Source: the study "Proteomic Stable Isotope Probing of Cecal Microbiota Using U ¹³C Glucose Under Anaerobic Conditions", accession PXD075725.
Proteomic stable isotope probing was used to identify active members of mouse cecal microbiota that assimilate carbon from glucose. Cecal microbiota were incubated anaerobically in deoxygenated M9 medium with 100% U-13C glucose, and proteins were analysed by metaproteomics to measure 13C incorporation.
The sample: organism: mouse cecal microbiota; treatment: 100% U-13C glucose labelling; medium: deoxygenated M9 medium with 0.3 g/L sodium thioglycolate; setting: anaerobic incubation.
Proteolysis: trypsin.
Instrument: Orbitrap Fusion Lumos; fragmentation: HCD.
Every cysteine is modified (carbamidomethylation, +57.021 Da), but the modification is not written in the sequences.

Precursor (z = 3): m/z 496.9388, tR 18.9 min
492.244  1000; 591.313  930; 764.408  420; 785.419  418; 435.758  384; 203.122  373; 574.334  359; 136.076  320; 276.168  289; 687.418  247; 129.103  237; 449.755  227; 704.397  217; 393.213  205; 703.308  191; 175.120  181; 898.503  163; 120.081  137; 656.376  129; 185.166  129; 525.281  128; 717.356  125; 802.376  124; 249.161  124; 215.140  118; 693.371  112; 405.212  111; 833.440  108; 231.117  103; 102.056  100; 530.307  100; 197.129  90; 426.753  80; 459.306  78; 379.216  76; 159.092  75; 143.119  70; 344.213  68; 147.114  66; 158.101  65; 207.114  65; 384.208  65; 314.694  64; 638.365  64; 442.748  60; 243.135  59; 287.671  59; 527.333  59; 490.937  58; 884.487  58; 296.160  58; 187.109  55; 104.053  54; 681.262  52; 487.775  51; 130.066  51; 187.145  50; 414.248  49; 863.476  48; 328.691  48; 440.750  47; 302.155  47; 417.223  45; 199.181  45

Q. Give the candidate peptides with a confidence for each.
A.
#1 RKELEEIVSETR (confidence 99%)

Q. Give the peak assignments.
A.
- immonium E, 102.056
- y1, 175.120
- internal VS, 187.109
- internal EL-CO, 215.140
- internal EL, 243.135
- y2, 276.168
- y5++, 296.160
- b5++, 328.691
- b6-H2O++, 384.208
- b6++, 393.213
- y3, 405.212
- b3, 414.248
- y7++, 417.223
- b7-H2O++, 440.750
- b7++, 449.755
- prec-H2O+++, 490.937
- y4, 492.244
- b4, 527.333
- y5, 591.313
- b5-H2O, 638.365
- b5, 656.376
- y6, 704.397
- b6, 785.419
- y7, 833.440
- b7, 898.503

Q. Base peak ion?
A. The annotation at m/z 492.244 is y4, which stands for the last 4 residues (SETR), charge 1+.

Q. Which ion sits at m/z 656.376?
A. The annotation at m/z 656.376 is b5, which stands for the first 5 residues (RKELE), charge 1+.

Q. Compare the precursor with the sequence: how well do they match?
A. The error is +0.1 ppm relative to the theoretical m/z of 496.9387.

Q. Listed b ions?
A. b3, b4, b5, b6 and b7.